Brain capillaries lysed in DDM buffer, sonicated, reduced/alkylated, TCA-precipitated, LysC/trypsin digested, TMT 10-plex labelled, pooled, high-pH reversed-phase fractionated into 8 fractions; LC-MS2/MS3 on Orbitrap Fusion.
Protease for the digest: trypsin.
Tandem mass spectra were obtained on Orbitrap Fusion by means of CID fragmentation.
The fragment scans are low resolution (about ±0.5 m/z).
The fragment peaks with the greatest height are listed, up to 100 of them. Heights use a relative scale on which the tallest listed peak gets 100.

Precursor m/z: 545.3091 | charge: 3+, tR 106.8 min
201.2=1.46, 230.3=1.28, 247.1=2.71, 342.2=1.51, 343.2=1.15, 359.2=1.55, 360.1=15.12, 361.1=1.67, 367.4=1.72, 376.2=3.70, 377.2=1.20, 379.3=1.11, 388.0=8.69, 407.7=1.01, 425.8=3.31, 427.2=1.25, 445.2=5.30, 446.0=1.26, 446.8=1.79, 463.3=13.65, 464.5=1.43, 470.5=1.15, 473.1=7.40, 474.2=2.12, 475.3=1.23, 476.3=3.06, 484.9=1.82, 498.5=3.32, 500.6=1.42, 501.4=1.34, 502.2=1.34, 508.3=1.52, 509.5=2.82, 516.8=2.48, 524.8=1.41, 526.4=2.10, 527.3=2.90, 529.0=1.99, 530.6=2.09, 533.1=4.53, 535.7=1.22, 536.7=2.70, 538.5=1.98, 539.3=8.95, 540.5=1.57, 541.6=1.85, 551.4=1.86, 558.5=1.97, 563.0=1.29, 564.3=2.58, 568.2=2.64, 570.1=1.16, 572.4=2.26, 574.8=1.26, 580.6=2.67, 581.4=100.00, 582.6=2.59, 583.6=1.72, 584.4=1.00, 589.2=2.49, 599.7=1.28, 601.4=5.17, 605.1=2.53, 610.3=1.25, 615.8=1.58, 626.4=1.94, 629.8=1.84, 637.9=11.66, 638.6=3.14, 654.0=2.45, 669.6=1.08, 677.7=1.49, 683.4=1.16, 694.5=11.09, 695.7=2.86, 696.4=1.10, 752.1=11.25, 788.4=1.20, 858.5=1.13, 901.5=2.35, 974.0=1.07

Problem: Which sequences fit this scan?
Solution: MDLLPLHMGLHK[+229.1629]
Conf.: 99%
Also possible: nothing close

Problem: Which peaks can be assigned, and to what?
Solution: 581.4 (y8²⁺), 360.1 (b3), 463.3 (y10³⁺), 637.9 (y9²⁺), 752.1 (y11²⁺), 694.5 (y10²⁺), 539.3 (precursor-H2O³⁺), 388.0 (y8³⁺), 473.1 (b4), 376.2 (y1), 247.1 (b2), 474.2 (b4 isotope), 361.1 (b3 isotope), 377.2 (y1 isotope)

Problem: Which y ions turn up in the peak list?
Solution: y1, y8, y9, y10 and y11.

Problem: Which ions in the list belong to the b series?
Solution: b2, b3 and b4.

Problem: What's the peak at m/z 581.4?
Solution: m/z 581.4 represents y8²⁺, namely the last 8 residues (PLHMGLHK), charge 2+.